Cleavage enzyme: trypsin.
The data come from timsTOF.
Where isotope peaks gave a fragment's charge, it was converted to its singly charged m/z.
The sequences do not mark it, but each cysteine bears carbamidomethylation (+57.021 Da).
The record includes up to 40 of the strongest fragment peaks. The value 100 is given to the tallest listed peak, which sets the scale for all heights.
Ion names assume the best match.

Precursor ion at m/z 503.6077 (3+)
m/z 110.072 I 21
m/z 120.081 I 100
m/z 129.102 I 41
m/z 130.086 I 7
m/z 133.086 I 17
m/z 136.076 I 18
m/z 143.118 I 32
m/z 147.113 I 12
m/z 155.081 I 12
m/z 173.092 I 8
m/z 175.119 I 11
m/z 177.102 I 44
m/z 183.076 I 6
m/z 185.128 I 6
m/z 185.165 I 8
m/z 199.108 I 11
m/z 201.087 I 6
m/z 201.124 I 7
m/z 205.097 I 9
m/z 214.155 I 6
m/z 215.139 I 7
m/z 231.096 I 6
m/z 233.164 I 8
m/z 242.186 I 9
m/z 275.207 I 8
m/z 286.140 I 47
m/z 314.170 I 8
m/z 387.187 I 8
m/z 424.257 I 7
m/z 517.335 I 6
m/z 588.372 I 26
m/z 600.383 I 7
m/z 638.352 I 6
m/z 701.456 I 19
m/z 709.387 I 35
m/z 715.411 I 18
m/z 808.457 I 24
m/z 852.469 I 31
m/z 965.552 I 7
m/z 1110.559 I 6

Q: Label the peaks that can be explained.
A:
y1 175.119
y5 600.383
y6 715.411
y7 852.469
y8 965.552
b2 201.087
b2-H2O 183.076
a2 173.092
immonium H 110.072

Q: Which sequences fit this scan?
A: EATELLHDALQIR (confidence 0.99)

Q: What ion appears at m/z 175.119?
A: What appears at m/z 175.119 is y1, namely the last residue (R), charge 1+.

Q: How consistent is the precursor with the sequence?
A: The calculated m/z is 503.6071, so the error is +1.2 ppm.

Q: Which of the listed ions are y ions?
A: y1, y5, y6, y7 and y8.

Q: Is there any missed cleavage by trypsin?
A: Missed cleavages: none.